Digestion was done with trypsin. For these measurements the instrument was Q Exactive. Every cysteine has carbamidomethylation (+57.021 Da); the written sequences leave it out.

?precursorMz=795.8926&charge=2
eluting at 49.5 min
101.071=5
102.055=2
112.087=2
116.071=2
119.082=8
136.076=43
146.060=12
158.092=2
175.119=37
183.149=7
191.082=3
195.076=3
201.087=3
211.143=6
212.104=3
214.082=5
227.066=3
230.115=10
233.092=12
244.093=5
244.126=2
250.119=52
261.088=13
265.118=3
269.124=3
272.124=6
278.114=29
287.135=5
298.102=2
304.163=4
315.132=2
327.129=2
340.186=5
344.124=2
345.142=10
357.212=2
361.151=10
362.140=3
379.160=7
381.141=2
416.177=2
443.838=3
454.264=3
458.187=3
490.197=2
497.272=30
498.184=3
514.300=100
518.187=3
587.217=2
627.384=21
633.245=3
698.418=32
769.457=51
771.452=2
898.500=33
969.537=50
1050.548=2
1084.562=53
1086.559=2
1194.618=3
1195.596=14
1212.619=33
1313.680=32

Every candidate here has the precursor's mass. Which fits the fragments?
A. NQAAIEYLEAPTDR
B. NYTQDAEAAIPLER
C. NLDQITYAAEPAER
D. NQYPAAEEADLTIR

Best fit: B
For the b and y ions, the match counts are 1 for A, 13 for B, 2 for C and 1 for D.

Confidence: high, 99%
Interpreted peaks: 175.119: y1, 304.163: y2, 514.300: y4, 627.384: y5, 698.418: y6, 769.457: y7, 898.500: y8, 969.537: y9, 1084.562: y10, 1212.619: y11, 1313.680: y12, 278.114: b2, 379.160: b3, 158.092: y1-NH3, 287.135: y2-NH3, 497.272: y4-NH3, 1194.618: y11-H2O, 1195.596: y11-NH3, 261.088: b2-NH3, 361.151: b3-H2O, 362.140: b3-NH3, 490.197: b4-NH3, 250.119: a2, 183.149: int IP-CO, 201.087: int AE, 211.143: int IP, 212.104: int TQ-H2O, 230.115: int TQ, 244.093: int QD, 265.118: int YT, 272.124: int AEA, 315.132: int QDA, 327.129: int TQD-H2O, 340.186: int PLE, 345.142: int TQD, 416.177: int TQDA, 101.071: imm(Q), 102.055: imm(E), 112.087: imm(R-NH3), 136.076: imm(Y)